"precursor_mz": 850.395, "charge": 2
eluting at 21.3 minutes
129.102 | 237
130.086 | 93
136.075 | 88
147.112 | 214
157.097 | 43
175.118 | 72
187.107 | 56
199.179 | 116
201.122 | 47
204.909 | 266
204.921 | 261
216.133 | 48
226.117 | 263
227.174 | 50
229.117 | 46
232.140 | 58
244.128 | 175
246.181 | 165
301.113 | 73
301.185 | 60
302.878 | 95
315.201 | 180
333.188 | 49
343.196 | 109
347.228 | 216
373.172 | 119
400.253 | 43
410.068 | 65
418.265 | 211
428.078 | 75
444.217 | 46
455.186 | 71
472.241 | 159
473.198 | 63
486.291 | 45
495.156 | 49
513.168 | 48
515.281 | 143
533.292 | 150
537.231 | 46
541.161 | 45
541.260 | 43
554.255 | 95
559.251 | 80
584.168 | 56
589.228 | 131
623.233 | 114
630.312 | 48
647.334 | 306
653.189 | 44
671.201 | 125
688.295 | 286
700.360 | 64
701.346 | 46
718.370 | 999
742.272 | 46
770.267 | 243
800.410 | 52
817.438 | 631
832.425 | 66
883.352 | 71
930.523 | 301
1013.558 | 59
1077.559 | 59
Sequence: VSGVEC[Trioxidation]M[Oxidation]IVANDATVK
Estimated probability: 90%
Not ruled out: none
Modified residues: trioxidation on C6 and oxidation on M7; Molecular formula: C68H118N18O28S2; Calculated monoisotopic mass: 1698.7804 Da; Share of listed intensity explained: 71%; Source protein: Methylcrotonoyl-CoA carboxylase beta chain, mitochondrial (Mccc2, Q3ULD5); Residues: 126-141; Protein's organism: Mus musculus; Measured neutral mass: 1698.775 Da
Fragment annotation: 129.102 is y1-H2O; 130.086 is y1-NH3; 147.112 is y1; 157.097 is int(GV); 187.107 is b2; 201.122 is int(TV); 216.133 is a3; 226.117 is b3-H2O; 229.117 is int(VE); 244.128 is b3; 246.181 is y2; 301.113 is int(AND); 315.201 is a4; 343.196 is b4; 347.228 is y3; 373.172 is int(SGVE); 400.253 is y4-H2O; 410.068 is int(EC[Trioxidation]M[Oxidation]-H2O); 418.265 is y4; 428.078 is int(EC[Trioxidation]M[Oxidation]); 472.241 is b5; 515.281 is y5-H2O; 533.292 is y5; 541.161 is int(EC[Trioxidation]M[Oxidation]I); 623.233 is b6; 630.312 is y6-NH3; 647.334 is y6; 700.360 is y7-H2O; 701.346 is y7-NH3; 718.370 is y7; 742.272 is a7; 770.267 is b7; 800.410 is y8-NH3; 817.438 is y8; 883.352 is b8; 930.523 is y9; 1013.558 is y10-CH4SO; 1077.559 is y10

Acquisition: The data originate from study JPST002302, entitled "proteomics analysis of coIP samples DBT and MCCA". Sample from Mus musculus. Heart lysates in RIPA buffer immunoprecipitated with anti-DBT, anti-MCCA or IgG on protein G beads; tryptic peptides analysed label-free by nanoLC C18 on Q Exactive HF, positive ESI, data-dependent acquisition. Proteolytic enzyme: trypsin. MS2 fragmentation method: HCD.